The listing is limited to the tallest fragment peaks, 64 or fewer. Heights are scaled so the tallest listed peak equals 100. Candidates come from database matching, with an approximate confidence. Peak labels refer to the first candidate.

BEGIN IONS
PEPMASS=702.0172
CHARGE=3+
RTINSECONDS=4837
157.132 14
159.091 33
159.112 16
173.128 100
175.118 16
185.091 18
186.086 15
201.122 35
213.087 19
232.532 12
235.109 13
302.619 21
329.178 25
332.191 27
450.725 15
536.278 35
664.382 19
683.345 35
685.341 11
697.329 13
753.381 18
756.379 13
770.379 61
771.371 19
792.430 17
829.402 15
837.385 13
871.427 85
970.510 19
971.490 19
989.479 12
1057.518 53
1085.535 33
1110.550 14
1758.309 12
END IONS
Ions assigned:
173.128 → a2
186.086 → int NA
201.122 → b2
329.178 → b3
332.191 → y3
536.278 → y5
683.345 → y6
770.379 → y7
829.402 → b8
871.427 → y8
970.510 → y9
1057.518 → y10
Putative IDs:
#1 SIQTDGINAFSVTSFGFGQK, probability 99%
Chemical formula: C94H142N24O31 | Monoisotopic mass: 2103.0273 Da | Intensity explained: 56% | Bonds covered: 10 of 19 | Source protein: Fatty acid synthase subunit alpha (ASPBRDRAFT_205359, A0A1L9UUG5) | Protein positions: 1609-1628 | Protein's organism: Aspergillus brasiliensis | Neutral mass: 2103.030 Da

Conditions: The origin of the sample is Aspergillus brasiliensis CBS 101740. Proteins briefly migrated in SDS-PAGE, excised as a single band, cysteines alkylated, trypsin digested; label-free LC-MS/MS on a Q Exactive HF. Proteins were subjected to digestion with trypsin. Data acquired on Q Exactive HF.